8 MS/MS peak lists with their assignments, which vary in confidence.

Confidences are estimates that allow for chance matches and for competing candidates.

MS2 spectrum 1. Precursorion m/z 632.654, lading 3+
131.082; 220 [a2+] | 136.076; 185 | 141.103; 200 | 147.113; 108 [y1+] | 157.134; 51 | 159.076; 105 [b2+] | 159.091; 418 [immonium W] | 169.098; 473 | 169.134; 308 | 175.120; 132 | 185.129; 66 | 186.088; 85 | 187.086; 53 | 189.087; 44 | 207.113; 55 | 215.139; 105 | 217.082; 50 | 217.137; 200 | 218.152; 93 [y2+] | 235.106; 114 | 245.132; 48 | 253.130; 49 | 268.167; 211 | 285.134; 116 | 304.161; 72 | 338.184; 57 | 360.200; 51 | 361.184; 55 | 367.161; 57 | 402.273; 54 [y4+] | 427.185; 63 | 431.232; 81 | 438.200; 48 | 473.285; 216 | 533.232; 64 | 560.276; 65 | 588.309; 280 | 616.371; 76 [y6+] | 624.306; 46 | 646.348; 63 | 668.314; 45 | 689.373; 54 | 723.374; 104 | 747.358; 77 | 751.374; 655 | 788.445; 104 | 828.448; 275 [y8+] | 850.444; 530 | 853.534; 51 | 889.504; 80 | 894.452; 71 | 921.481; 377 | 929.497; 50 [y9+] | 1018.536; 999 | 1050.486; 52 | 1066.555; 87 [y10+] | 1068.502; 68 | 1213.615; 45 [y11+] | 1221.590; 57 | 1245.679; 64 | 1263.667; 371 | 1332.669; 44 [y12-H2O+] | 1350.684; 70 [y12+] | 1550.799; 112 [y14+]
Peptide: SAWTVHFHTPDVDALAK at M+1
Probability correct: 99%
Modifications: none

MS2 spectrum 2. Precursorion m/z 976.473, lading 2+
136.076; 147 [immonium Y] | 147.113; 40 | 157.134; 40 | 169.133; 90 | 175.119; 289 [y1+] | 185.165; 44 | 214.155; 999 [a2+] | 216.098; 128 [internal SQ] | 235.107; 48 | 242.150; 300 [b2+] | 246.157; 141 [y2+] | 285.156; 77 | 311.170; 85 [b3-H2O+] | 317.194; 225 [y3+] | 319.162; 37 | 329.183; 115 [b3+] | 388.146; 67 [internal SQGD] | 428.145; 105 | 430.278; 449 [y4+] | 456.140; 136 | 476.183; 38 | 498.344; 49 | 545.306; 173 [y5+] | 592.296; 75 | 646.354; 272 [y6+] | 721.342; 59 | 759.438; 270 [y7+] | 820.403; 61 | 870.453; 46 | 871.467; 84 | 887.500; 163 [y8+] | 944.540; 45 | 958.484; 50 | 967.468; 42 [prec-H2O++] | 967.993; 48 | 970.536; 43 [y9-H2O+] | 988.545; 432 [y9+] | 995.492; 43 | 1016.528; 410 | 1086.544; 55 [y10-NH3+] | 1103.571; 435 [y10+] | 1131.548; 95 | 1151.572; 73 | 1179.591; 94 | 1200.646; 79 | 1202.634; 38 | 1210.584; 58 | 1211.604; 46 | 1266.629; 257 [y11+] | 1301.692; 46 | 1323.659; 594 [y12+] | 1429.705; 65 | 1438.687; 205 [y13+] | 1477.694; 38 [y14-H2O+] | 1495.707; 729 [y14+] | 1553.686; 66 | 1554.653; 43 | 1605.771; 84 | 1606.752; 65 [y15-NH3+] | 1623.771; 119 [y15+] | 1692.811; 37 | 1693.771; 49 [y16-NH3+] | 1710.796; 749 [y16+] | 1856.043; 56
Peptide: (+57.02)-AISQGDGYDTQLTDLAAR
Probability correct: 60%

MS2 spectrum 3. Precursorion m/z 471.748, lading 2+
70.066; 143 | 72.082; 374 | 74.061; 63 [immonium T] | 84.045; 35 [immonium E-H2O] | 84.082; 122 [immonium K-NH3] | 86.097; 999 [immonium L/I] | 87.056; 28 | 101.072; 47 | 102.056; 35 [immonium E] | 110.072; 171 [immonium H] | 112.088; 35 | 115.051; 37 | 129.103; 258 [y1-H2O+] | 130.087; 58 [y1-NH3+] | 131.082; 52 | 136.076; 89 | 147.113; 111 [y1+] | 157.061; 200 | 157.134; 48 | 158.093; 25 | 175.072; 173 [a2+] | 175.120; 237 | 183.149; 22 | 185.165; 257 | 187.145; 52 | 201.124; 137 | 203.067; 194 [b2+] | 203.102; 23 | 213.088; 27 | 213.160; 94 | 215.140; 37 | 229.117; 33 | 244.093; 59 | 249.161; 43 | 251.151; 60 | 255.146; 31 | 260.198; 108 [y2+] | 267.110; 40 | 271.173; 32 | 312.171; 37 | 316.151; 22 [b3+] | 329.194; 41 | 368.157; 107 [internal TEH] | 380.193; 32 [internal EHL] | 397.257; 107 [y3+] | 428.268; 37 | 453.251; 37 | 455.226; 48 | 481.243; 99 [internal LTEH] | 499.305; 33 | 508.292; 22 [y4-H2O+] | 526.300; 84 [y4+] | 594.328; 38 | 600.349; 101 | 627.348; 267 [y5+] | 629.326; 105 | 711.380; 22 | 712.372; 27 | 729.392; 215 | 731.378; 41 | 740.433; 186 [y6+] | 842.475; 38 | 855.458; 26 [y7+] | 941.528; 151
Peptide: SDLTEHLK
Probability correct: 99%
Modifications: none

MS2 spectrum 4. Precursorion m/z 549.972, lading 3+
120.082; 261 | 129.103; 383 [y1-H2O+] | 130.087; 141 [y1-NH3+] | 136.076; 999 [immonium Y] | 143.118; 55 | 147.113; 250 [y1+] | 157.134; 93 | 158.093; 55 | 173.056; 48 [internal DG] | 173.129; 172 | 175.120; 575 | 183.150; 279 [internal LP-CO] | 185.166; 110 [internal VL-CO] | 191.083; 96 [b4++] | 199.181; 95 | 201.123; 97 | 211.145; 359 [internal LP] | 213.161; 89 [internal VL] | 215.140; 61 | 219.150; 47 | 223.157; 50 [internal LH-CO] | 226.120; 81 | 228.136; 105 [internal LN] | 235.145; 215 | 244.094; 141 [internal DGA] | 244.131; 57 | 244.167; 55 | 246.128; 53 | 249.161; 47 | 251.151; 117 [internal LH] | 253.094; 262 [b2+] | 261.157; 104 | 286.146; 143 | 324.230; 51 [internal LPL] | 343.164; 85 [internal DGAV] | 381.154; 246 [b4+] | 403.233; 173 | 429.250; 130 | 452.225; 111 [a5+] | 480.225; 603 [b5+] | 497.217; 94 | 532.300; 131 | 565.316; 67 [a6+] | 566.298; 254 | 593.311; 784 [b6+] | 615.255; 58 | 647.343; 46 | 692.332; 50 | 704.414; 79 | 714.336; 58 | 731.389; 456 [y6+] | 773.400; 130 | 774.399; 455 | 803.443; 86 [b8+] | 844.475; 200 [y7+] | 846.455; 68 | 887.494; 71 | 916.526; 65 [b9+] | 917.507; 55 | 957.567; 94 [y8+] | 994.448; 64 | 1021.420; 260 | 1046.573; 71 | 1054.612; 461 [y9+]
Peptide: HDGAVLPLLHLNGYK at M+1
Probability correct: 99%
Modifications: none

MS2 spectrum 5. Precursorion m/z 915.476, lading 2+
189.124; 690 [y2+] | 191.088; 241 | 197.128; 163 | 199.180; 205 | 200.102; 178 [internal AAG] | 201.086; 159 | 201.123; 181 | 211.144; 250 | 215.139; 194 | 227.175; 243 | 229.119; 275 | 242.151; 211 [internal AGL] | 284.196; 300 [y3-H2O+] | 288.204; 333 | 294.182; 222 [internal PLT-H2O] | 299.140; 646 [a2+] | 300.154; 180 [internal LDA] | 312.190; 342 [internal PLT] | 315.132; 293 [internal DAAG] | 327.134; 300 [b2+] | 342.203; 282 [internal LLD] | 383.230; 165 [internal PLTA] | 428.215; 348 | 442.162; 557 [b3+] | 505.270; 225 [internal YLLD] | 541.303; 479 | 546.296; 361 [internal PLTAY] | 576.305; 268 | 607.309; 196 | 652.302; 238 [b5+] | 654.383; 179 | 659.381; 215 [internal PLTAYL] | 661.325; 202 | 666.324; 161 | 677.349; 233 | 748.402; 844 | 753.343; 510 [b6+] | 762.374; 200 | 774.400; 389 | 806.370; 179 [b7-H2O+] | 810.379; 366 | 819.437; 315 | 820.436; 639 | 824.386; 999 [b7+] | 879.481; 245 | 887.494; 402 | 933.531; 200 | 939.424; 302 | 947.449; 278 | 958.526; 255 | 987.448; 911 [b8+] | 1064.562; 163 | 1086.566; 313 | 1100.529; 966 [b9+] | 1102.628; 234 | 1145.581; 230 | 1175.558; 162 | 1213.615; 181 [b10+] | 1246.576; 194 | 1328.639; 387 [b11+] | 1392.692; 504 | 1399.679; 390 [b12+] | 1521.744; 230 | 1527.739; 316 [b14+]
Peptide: YYDPLTAYLLDAAGLLG at M+1
Probability correct: 99%
Modifications: none

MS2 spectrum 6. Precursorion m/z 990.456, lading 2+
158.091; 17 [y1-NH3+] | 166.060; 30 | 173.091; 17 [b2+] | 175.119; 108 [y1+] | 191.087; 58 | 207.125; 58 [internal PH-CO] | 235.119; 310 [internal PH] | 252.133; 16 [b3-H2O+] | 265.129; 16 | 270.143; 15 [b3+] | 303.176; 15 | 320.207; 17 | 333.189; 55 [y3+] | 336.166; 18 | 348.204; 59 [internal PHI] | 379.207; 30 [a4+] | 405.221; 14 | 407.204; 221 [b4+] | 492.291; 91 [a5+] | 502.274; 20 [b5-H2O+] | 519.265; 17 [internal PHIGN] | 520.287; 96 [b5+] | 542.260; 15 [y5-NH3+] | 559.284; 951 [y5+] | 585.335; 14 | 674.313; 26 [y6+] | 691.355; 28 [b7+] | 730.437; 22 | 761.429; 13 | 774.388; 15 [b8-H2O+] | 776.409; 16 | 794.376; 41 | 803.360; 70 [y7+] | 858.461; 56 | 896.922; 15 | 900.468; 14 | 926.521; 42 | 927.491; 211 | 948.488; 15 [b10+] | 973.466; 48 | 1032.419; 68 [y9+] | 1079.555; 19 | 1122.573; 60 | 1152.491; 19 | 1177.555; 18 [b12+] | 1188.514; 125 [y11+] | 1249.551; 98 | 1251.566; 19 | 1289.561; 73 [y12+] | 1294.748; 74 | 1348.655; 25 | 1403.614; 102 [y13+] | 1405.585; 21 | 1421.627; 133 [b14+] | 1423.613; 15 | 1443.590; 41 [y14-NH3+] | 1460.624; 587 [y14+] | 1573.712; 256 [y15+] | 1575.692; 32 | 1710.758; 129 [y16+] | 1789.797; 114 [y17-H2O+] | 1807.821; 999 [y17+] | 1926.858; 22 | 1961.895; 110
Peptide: TAPHIGNTGVNDEDPESAR
Probability correct: 99%
Modifications: none

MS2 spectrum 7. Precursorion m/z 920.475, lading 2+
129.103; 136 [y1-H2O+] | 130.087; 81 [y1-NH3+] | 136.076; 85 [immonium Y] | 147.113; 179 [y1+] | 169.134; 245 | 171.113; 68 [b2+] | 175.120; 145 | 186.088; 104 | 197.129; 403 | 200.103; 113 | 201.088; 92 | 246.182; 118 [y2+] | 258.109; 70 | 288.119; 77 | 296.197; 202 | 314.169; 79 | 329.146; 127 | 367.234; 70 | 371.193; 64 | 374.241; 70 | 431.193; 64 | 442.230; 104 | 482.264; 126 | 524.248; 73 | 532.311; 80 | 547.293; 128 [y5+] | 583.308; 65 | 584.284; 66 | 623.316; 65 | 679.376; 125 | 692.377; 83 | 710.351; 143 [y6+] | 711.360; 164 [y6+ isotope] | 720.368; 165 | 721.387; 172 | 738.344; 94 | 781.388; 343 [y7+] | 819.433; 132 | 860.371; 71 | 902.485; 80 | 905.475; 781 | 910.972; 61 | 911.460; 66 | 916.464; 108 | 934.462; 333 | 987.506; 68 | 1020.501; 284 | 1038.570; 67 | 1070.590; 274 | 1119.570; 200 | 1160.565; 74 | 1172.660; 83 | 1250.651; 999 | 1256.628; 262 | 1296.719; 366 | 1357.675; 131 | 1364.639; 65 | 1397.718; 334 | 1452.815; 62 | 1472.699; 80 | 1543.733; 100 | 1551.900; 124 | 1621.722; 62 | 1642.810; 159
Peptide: VAQSGTDLTLAAYGPM(+15.99)VK at M+2
Probability correct: 85%
Modifications: oxidation on M16
Probably mixed in: GAAELFPDEVVTQAHVR, 2+, precursor 919.97. Ions: y1+ = 175.12, b3+ = 200.10, b4+ = 329.15, b5+ = 442.23, y9+ = 1038.57, y11+ = 1250.65, b13+ = 1357.68, y12+ = 1397.72

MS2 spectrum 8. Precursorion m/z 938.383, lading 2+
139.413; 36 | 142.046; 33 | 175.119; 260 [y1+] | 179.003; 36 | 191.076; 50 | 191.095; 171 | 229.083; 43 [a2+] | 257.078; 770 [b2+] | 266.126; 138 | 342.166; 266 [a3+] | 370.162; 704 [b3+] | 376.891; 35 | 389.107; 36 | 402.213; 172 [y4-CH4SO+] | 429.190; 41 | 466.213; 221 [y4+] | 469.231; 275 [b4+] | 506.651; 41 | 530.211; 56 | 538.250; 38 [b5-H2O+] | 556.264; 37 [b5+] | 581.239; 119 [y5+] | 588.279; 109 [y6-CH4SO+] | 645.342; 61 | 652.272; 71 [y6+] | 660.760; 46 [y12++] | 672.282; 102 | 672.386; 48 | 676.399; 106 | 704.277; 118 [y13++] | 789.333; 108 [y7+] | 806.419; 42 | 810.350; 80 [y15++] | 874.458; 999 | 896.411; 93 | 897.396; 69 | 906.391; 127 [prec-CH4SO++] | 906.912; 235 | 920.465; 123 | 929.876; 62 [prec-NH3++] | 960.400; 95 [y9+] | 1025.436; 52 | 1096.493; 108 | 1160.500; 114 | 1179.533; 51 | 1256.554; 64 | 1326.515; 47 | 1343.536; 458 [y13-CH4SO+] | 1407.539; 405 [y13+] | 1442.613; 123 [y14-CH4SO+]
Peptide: (+26.02)-DDLVSC(+57.02)AEGNHADSGM(+15.99)R
Probability correct: 85%
Modifications: an acetaldehyde adduct on the N-terminus, carbamidomethylation on C6 and oxidation on M16

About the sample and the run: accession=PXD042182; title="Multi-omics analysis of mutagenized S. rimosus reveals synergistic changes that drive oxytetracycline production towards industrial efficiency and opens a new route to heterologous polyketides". Sample: Streptomyces rimosus subsp. rimosus. Digest: trypsin. MS instrument: Q Exactive HF. Processing: isotope clusters collapsed and converted to charge 1; other peaks left as measured.